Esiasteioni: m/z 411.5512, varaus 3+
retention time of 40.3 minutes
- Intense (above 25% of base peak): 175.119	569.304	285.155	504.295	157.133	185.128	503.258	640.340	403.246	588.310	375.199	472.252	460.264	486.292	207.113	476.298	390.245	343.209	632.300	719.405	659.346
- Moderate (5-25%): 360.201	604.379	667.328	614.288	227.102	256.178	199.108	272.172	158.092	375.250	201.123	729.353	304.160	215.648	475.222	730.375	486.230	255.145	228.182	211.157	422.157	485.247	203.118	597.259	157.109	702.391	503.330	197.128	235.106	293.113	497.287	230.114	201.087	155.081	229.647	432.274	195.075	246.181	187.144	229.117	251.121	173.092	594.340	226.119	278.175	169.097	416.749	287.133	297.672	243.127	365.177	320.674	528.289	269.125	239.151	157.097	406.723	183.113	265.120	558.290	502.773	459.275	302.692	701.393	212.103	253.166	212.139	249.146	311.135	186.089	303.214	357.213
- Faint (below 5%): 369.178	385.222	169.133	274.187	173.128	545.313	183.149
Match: RVFTPEQAER (very strong, 99%)
Elemental formula: C53H85N17O17 | Calculated mass: 1231.6309 Da | Explained intensity: 33% | Bonds covered: 8 of 9 | Source protein: Outer membrane protein assembly factor BamA (bamA, Q5LSU6) | Location: 144-153 | Taxon: Ruegeria pomeroyi | Order not fixed by the main ion series: R1-V2
Matched peaks: 157.109 is y_1-H2O, 158.092 is y_1-NH3, 175.119 is y_1, 228.182 is a_2, 239.151 is b_2-NH3, 243.127 is y_4-H2O^2+, 256.178 is b_2, 287.133 is y_2-NH3, 304.160 is y_2, 365.177 is y_6^2+, 375.199 is y_3, 375.250 is a_3, 403.246 is b_3, 475.222 is int. FTPE, 476.298 is a_4, 485.247 is y_4-H2O, 486.230 is y_4-NH3, 503.258 is y_4, 504.295 is b_4, 614.288 is y_5-H2O, 632.300 is y_5, 729.353 is y_6

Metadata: The study's record names Alteromonas macleodii and Ruegeria pomeroyi DSS-3. Experimental condition: strain: DSS-3; material: cells; medium: glucose + acetate. Enzyme used for proteolysis: trypsin. MS used: Orbitrap Fusion.